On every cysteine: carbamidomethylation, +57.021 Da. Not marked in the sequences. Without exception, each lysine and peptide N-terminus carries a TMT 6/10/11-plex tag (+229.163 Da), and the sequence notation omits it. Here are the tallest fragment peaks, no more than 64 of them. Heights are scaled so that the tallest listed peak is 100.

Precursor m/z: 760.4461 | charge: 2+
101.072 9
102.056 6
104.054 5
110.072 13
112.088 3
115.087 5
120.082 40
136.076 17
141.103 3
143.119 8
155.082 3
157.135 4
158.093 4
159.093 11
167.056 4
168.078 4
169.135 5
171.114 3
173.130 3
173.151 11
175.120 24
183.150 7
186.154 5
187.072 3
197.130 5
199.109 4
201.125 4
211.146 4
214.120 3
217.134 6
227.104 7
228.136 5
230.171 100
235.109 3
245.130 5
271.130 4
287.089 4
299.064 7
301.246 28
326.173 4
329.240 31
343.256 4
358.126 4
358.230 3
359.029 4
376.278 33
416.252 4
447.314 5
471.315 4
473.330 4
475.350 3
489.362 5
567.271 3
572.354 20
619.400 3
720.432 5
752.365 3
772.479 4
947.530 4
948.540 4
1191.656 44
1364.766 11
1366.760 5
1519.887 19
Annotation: 230.171 whole tag | 1191.656 y(10) | 120.082 immonium F | 329.240 b(1) | 301.246 a(1) | 175.120 y(1) | 572.354 y(5) | 1519.887 parent | 720.432 b(4) | 948.540 b(6) | 947.530 y(8) | 158.093 y(1)-NH3 | 112.088 immonium R-NH3
Call: VPFFLDNVIAR 98%
PTMs: only the fixed ones | Formula: C70[13C]4H115N16[15N]O17 | Precursor error: +1.0 ppm | Share of listed intensity explained: 52% | Backbone bonds with an ion: 5 of 10 | Protein match: Acyl-CoA thioesterase (H16_A1500, Q0KBI9) | Residues: 171-181 | Measured neutral mass: 1518.878 Da | Peptide ends: one end was not made by the enzyme

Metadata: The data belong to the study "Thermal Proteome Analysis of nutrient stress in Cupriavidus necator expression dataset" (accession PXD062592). Source organism: Cupriavidus necator H16. The sample: strain: H16; material: cells. The digest was prepared with trypsin. Data acquired on Q Exactive. Where isotope peaks gave a fragment's charge, it was converted to its singly charged m/z.